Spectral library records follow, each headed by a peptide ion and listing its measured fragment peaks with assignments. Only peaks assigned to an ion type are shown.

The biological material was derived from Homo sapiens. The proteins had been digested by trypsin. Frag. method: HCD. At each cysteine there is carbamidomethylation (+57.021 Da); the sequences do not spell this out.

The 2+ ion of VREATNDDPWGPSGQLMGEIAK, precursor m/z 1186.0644
129.102 = 6% [y1-H2O]
130.086 = 4% [y1-NH3]
147.112 = 5% [y1]
200.138 = 2% [y2-H2O]
218.149 = 9% [y2]
239.149 = 3% [b2-NH3]
256.174 = 2% [b2]
300.153 = 2% [GEI internal]
318.109 = 2% [MGE internal]
331.232 = 7% [y3]
370.171 = 3% [PSGQ internal]
385.216 = 1% [b3]
431.193 = 2% [LMGE internal]
456.253 = 2% [b4]
460.274 = 2% [y4]
517.296 = 12% [y5]
540.275 = 2% [b5-NH3]
557.301 = 2% [b5]
648.335 = 9% [y6]
671.341 = 2% [b6]
761.420 = 6% [y7]
786.370 = 24% [b7]
805.859 = 3% [b15^2]
853.893 = 2% [b16-NH3^2]
862.400 = 4% [b16^2]
862.901 = 5% [b16^2 iso1]
883.384 = 4% [b8-H2O]
884.372 = 3% [b8-NH3]
901.396 = 100% [b8]
927.923 = 2% [b17^2]
946.499 = 3% [y9]
998.449 = 2% [b9]
1012.446 = 3% [b19-NH3^2]
1020.950 = 3% [b19^2]
1130.581 = 7% [y11]
1177.056 = 3% [p-H2O^2]
1177.557 = 8% [p-NH3^2]
1241.547 = 13% [b11]
1373.676 = 1% [y13]
1425.631 = 2% [b13]
1470.734 = 27% [y14]
1585.757 = 3% [y15]
1610.709 = 4% [b15]
1723.783 = 3% [b16]
1854.832 = 2% [b17]
2040.897 = 1% [b19]
Estimated probability: 0.99